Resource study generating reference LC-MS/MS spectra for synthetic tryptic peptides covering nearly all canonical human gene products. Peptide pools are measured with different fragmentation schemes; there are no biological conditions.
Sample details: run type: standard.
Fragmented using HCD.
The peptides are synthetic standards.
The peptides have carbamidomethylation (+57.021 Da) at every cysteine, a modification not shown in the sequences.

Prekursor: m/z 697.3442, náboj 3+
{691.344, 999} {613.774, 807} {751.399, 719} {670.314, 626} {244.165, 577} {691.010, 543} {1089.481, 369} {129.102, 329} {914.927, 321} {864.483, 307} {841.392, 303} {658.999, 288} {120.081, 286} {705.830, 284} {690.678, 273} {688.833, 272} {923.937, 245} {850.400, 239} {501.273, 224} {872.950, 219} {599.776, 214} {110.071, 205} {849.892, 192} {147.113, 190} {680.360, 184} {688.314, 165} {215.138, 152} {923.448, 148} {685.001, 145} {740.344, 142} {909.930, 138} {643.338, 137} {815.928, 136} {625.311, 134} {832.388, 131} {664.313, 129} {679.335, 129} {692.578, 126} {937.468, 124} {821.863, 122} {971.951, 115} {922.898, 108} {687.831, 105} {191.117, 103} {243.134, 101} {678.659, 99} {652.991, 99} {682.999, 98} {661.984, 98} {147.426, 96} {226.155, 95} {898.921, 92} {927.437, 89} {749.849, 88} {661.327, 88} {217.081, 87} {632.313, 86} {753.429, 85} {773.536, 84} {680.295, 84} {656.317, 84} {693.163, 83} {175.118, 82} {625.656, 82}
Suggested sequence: DTENTGRSVEHLASTTFPK
Match confidence: 99%
Elemental formula: C88H140N26O33; Mass error: +1.5 ppm; Share of listed intensity explained: 61%; Stretches of unproven order: T5-E10, S14-T16
Interpreted peaks: immonium H (110.071); immonium F (120.081); y1-18 (129.102); y1 (147.113); b2 (217.081); y2-18 (226.155); y2 (244.165); y9^2 (501.273); b11^2 (613.774); y18^3 (658.999); b12^2 (670.314); y6 (680.360); precursor-18^3 (691.344); b13^2 (705.830); b14-18^2 (740.344); y7 (751.399); y15^2 (815.928); b16-18^2 (841.392); b16^2 (850.400); y8 (864.483); y16^2 (872.950); b17-18^2 (914.927); b17^2 (923.937); y17^2 (937.468); b10 (1089.481)